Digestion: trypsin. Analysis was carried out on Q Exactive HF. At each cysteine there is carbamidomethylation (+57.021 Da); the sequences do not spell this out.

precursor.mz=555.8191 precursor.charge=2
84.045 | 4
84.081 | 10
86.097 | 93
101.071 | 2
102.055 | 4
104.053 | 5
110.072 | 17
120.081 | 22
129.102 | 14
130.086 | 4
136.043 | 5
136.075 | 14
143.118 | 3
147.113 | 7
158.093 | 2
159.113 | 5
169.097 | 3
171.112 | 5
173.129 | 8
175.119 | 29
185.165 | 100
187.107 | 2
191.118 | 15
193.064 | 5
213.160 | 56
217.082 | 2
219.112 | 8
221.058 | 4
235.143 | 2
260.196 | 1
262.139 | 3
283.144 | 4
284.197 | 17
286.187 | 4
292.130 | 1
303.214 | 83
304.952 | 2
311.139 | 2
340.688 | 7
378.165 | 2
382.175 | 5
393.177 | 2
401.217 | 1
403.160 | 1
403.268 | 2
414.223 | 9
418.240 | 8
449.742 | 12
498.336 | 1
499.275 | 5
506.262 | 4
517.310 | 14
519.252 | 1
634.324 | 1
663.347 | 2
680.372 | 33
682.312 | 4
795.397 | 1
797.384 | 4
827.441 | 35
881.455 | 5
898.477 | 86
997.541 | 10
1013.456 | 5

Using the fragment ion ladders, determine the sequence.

A precursor at m/z 555.8191 with charge 2+ means a neutral mass of 1109.624 Da.

The y-ion series, read from the C-terminus, with a start of 19.018 (water plus a proton):
y1 175.119: +156.101 = R
y2 303.214: +128.095 = K
y3 418.240: +115.026 = D
y4 517.310: +99.070 = V
y5 680.372: +163.062 = Y
y6 827.441: +147.069 = F
y7 898.477: +71.036 = A
y8 997.541: +99.064 = V
Intact peptide (MH+) less the final y ion: 113.09 = L/I

With a proton (1.007) as the starting point, the b ladder from the N-terminus reads:
b2 213.160: +212.153 = a gap that fits L/I + V (order open)
b3 284.197: +71.037 = A

Match: IVAFYVDKR, calculated mass 1109.623 Da. Telling L from I takes more than these masses.

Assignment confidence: firm
Peak annotations: 84.081 = imm. K-NH3; 86.097 = imm. L/I; 120.081 = imm. F; 136.075 = imm. Y; 143.118 = int. VA-CO; 158.093 = y1-NH3; 171.112 = int. VA; 175.119 = y1; 185.165 = a2; 191.118 = int. AF-CO; 213.160 = b2; 219.112 = int. AF; 283.144 = int. FY-CO; 284.197 = b3; 286.187 = y2-NH3; 303.214 = y2; 311.139 = int. FY; 340.688 = y5++; 378.165 = int. YVD; 382.175 = int. AFY; 401.217 = y3-NH3; 414.223 = y6++; 418.240 = y3; 449.742 = y7++; 499.275 = y8++; 506.262 = int. YVDK; 517.310 = y4; 663.347 = y5-NH3; 680.372 = y5; 827.441 = y6; 881.455 = y7-NH3; 898.477 = y7; 997.541 = y8